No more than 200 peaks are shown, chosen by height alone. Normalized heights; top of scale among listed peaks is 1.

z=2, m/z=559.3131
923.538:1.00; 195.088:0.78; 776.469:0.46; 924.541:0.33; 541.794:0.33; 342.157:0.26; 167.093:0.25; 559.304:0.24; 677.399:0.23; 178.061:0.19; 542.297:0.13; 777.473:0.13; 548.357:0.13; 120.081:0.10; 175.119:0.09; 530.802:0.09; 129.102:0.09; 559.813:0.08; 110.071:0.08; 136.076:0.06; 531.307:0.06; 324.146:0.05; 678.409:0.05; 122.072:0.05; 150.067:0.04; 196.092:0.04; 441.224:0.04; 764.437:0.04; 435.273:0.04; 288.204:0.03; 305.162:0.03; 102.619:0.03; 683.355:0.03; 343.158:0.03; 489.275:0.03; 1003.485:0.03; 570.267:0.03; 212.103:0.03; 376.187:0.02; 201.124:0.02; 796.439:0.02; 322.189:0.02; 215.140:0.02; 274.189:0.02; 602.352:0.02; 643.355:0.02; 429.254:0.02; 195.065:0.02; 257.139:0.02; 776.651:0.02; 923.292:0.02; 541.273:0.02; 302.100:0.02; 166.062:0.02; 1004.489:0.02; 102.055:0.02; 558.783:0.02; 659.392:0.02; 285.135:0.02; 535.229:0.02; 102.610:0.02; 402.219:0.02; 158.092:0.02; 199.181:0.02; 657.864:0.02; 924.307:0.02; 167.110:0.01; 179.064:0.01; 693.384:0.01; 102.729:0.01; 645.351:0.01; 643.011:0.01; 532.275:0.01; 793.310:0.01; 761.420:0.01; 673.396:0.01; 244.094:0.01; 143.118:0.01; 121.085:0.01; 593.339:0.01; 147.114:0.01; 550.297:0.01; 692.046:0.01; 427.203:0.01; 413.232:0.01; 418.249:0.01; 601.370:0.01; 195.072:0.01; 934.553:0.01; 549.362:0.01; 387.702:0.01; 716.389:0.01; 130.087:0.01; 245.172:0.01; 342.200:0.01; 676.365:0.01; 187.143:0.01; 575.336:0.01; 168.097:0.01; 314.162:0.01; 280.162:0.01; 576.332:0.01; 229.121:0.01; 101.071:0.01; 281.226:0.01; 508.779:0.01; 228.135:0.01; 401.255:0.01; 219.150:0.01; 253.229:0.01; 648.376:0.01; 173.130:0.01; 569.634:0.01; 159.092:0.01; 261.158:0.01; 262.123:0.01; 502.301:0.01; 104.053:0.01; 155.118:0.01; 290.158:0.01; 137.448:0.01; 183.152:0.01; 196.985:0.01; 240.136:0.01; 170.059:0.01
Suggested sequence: GHFVELLFR
Certainty: almost certain, 99%
Modified residues: none; Chemical formula: C54H80N14O12; Theoretical neutral mass: 1116.6080 Da; Error: +3.2 ppm; Matched intensity: 66%; Cleavages seen: 8 of 8; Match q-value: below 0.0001; Protein: Conserved hypothetical archaeal protein (MMP0358, Q6M0B3); Protein positions: 27-35; Protein's organism: Methanococcus maripaludis
Explained peaks:
  175.119 y1
  322.189 y2
  435.273 y3
  548.357 y4
  677.399 y5
  776.469 y6
  923.538 y7
  530.802 y8^2
  195.088 b2
  342.157 b3
  441.224 b4
  570.267 b5
  683.355 b6
  796.439 b7
  158.092 y1-17
  305.162 y2-17
  418.249 y3-17
  659.392 y5-18
  324.146 b3-18
  167.093 a2
  314.162 a3
  413.232 a4
  201.124 int(VE-28)
  229.121 int(VE)
  257.139 int(HF-28)
  261.158 int(LF)
  285.135 int(HF)
  342.200 int(VEL)
  376.187 int(FVE)
  489.275 int(FVEL)
  102.055 immonium E
  110.071 immonium H
  120.081 immonium F
  121.085 immonium F M+1
  168.097 a2 M+1
  196.092 b2 M+1
  343.158 b3 M+1
  531.307 y8^2 M+1
  549.362 y4 M+1
  777.473 y6 M+1
  924.541 y7 M+1

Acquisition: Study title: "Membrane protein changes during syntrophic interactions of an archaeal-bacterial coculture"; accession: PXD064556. Species in the dataset: Nitratidesulfovibrio vulgaris str. Hildenborough and Methanococcus maripaludis S2. Recorded for this sample: treatment: monoculture; material: whole cells; medium: CCMA medium, anaerobic, 37 °C; time: stationary phase. Cleaved with trypsin. The peptide ions were fragmented by HCD; the mass spectrometer was Orbitrap Exploris 480.